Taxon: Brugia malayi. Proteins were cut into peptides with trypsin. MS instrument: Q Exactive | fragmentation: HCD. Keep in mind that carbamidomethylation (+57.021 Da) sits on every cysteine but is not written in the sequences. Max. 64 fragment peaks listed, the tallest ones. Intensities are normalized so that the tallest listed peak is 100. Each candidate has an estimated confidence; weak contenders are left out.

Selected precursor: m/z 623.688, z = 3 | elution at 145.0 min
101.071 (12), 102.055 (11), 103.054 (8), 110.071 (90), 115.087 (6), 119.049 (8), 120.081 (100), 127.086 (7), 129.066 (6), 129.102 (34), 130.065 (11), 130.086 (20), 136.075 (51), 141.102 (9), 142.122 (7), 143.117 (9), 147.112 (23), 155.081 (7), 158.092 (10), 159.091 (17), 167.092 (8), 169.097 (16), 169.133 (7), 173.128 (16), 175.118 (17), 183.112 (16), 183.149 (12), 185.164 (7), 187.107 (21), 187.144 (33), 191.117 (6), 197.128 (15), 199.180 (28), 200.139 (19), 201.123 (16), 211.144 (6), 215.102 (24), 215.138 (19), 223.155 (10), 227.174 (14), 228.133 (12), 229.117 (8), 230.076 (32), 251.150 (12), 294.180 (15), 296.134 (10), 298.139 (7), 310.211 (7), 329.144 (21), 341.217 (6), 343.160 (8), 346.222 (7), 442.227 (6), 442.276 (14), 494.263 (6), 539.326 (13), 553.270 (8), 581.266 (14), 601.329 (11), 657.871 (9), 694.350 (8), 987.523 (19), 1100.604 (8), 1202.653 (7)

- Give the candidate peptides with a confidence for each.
  #1 VDNLLLTLGDGTHLIFK, probability 0.99

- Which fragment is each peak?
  [(120.08, "Imm-F"), (110.07, "Imm-H"), (129.10, "y1-H2O"), (230.08, "internal GDG"), (215.10, "b2"), (147.11, "y1"), (187.11, "a2"), (329.14, "b3"), (130.09, "y1-NH3"), (987.52, "y9"), (294.18, "y2"), (601.33, "y11++"), (296.13, "internal GTH"), (657.87, "y12++"), (343.16, "internal DNL"), (1100.60, "y10"), (494.26, "y9++"), (341.22, "internal NLL"), (442.23, "b4")]

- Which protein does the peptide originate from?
  Bm8743 (Bm8743, A0A0J9XMU8), residues 221 to 237.

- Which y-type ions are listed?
  y1, y2, y9, y10, y11 and y12.

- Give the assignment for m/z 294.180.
  m/z 294.180: y2, the last 2 residues (FK), charge 1+.

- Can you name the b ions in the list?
  b2, b3 and b4.